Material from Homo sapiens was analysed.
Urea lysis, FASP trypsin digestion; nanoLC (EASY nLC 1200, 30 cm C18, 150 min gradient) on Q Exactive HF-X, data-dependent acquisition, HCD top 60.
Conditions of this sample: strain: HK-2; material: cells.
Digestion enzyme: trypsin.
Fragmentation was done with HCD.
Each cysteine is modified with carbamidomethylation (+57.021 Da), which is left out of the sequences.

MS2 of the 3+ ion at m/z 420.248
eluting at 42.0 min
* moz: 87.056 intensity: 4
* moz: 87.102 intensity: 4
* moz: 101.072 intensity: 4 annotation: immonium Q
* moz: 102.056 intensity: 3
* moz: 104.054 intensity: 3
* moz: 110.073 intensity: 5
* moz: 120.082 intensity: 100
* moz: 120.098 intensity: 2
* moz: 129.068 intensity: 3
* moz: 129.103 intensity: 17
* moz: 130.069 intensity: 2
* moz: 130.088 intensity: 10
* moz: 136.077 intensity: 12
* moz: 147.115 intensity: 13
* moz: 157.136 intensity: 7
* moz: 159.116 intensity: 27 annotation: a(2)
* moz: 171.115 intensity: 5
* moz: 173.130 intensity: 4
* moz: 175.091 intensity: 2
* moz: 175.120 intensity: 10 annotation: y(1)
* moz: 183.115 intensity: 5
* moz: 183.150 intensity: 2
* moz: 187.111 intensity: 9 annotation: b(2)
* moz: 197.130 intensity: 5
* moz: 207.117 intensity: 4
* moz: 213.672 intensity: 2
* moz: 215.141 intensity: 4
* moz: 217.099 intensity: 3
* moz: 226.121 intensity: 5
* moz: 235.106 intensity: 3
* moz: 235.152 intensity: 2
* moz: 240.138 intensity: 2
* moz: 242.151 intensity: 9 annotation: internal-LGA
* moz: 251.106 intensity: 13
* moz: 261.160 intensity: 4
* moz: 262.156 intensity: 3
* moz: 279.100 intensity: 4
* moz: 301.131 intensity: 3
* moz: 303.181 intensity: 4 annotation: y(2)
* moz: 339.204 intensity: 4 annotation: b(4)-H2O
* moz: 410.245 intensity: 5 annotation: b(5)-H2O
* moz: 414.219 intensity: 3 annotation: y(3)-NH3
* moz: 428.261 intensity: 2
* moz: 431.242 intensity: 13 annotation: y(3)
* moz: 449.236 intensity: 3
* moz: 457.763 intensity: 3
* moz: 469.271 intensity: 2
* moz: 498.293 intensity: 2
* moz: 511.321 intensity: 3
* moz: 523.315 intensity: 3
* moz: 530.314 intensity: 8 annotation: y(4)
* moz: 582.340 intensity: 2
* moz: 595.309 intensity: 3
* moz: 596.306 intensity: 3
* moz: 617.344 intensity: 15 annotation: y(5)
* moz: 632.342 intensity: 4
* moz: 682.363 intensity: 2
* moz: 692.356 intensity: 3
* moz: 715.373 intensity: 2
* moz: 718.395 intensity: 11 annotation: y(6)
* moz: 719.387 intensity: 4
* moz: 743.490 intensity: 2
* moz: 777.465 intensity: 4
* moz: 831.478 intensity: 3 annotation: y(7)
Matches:
1. SVLGAITSVQQR, 99%
Molecular formula: C53H95N17O18
Species: Homo sapiens
Precursor neutral mass: 1257.722 Da
Peptide ends: one end was not made by the enzyme